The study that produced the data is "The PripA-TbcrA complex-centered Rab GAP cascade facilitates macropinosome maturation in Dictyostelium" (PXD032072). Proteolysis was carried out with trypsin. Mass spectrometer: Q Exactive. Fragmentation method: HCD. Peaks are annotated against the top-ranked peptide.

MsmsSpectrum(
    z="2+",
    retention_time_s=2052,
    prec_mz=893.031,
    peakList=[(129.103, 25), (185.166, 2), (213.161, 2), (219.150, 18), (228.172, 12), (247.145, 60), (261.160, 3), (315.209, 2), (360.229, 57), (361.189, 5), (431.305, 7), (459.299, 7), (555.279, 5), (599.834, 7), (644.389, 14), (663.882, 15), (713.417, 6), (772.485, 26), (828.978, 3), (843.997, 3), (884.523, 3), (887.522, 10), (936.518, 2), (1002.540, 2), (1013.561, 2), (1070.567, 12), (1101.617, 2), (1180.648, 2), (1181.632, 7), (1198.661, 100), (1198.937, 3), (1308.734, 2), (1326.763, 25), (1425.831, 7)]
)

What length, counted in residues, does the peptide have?
It contains 15 residues.

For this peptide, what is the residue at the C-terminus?
Lysine [K].

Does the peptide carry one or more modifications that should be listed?
No reportable modification.

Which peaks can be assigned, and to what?
mz,ion
129.103,y1-H2O
185.166,int. LV-CO
213.161,int. LV
219.150,a2
228.172,int. VK
247.145,b2
261.160,int. FL
360.229,b3
431.305,a4
459.299,b4
555.279,int. PVDDK
599.834,y10²⁺
644.389,y5
663.882,y11²⁺
713.417,y12²⁺
772.485,y6
1002.540,y8
1013.561,b9
1101.617,y9
1180.648,y10-H2O
1181.632,y10-NH3
1198.661,y10
1326.763,y11
1425.831,y12

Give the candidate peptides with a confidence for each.
VFLVKPVDDKPRPFK
Conf.: firm
Could also be: none